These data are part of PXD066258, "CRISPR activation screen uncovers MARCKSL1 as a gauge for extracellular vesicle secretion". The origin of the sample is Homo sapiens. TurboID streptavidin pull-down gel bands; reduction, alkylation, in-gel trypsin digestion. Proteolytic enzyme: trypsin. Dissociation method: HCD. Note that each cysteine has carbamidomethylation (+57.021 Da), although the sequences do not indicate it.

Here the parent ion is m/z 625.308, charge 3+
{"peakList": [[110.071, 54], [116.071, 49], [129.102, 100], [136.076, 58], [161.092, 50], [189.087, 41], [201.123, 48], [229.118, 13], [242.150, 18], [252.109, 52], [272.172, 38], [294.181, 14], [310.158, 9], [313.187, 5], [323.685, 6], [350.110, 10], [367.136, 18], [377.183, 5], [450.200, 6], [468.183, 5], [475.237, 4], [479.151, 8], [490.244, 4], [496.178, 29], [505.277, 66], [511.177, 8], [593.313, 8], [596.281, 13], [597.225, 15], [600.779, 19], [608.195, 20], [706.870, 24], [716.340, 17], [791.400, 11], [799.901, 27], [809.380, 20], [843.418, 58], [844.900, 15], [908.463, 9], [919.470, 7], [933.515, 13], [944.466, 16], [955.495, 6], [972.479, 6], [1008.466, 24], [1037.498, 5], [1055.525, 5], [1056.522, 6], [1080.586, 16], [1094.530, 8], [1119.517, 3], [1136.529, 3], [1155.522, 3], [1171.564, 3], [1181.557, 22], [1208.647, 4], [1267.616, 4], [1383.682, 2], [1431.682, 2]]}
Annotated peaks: 129.102 = y1-H2O, 161.092 = a2, 189.087 = b2, 294.181 = y2, 505.277 = y4, 706.870 = y12 2+, 799.901 = y14 2+, 843.418 = y15 2+, 933.515 = y8, 1080.586 = y9, 1208.647 = y10
Rank 1: STSGEGFQFGKKDPNFK (very high)
Mods: none
Theoretical neutral mass: 1872.9006 Da
Matched intensity: 36%
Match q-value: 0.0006
Order not shown by the fragments: S1-T2, G4-E5, G6-F7, G10-D13, P14-N15, F16-K17